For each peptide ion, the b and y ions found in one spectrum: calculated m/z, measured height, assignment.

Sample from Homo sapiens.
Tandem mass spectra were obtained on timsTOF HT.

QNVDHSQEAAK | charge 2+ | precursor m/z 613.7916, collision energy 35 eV
342.177:100(b3) 457.204:26(b4) 546.288:40(y5) 633.320:22(y6) 681.295:39(b6)
770.379:27(y7) 809.354:22(b7) 885.406:43(y8) 984.474:19(y9) 1009.433:38(b9)
1080.470:34(b10) 1098.517:37(y10)

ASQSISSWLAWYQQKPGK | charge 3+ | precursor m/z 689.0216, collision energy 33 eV
374.167:51(b4) 429.282:38(y4) 487.251:39(b5) 553.293:43(y9++) 557.341:36(y5)
609.835:46(y10++) 685.399:100(y6) 702.875:50(y11++) 789.907:65(y13++) 846.449:88(y14++)
848.462:86(y7) 889.965:66(y15++) 953.994:83(y16++) 959.976:61(b17++) 997.510:58(y17++)
1034.542:37(y8) 1105.579:67(y9) 1404.742:58(y11)

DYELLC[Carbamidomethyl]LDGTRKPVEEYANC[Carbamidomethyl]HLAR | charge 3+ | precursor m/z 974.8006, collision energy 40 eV
279.098:74(b2) 408.140:95(b3) 502.740:62(y8++) 521.224:94(b4) 634.308:100(b5)
656.330:44(y5) 770.373:65(y6) 793.891:35(y13++) 794.339:42(b6) 841.410:56(y7)
907.423:75(b7) 950.976:66(y16++) 1008.489:67(y17++) 1022.450:55(b8) 1065.031:70(y18++)
1134.036:38(b19++) 1145.047:53(y19++) 1201.589:60(y20++) 1262.558:47(y10)

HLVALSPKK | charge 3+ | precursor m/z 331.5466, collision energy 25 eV
251.150:95(b2) 275.208:61(y2) 350.219:79(b3) 372.261:77(y3) 421.256:57(b4)
459.293:100(y4) 621.372:47(b6)

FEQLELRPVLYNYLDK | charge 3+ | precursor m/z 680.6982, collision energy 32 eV
405.177:41(b3) 647.304:61(b5) 694.882:79(b11++) 697.396:39(y11++) 815.393:36(y6)
818.459:100(y13++) 882.488:53(y14++) 947.009:68(y15++) 947.491:64(b15++)

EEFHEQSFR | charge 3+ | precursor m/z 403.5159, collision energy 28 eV
322.187:91(y2) 402.193:59(y6++) 409.219:100(y3) 537.278:68(y4) 543.220:50(b4)
666.321:68(y5) 672.262:64(b5) 803.379:50(y6)